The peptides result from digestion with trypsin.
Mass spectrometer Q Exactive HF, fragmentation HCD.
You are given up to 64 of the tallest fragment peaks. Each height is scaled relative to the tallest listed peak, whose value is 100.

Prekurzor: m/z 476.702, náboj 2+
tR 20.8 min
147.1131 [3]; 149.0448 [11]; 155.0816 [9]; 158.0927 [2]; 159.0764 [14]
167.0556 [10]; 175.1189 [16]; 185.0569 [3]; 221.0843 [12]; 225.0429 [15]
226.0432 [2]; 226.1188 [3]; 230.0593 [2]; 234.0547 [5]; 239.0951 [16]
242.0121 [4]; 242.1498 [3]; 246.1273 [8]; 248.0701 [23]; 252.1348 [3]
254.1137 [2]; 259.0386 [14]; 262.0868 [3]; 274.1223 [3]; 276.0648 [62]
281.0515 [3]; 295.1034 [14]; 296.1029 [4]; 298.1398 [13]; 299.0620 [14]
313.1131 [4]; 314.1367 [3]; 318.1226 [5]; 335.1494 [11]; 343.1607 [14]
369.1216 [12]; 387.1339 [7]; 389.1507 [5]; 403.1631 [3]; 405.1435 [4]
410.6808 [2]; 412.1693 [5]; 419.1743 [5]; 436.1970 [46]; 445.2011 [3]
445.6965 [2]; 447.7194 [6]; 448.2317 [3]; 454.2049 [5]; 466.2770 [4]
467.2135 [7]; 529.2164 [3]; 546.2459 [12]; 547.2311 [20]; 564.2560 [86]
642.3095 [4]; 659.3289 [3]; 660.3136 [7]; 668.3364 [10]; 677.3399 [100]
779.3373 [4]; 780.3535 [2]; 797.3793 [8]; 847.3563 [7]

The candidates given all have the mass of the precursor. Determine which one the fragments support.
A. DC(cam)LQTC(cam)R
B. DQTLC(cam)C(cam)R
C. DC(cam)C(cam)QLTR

Answer: A (DC(cam)LQTC(cam)R). Matched fragment ions of the b and y series: 7 for A, 2 for B and 3 for C.

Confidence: confident, 99%
Fragment annotation: 175.1189 [y1]; 335.1494 [y2]; 436.1970 [y3]; 564.2560 [y4]; 677.3399 [y5]; 276.0648 [b2]; 389.1507 [b3]; 158.0927 [y1-NH3]; 318.1226 [y2-NH3]; 419.1743 [y3-NH3]; 546.2459 [y4-H2O]; 547.2311 [y4-NH3]; 659.3289 [y5-H2O]; 660.3136 [y5-NH3]; 248.0701 [a2]; 242.1498 [internal LQ]; 246.1273 [internal C(cam)L-CO]; 262.0868 [internal TC(cam)]; 274.1223 [internal C(cam)L]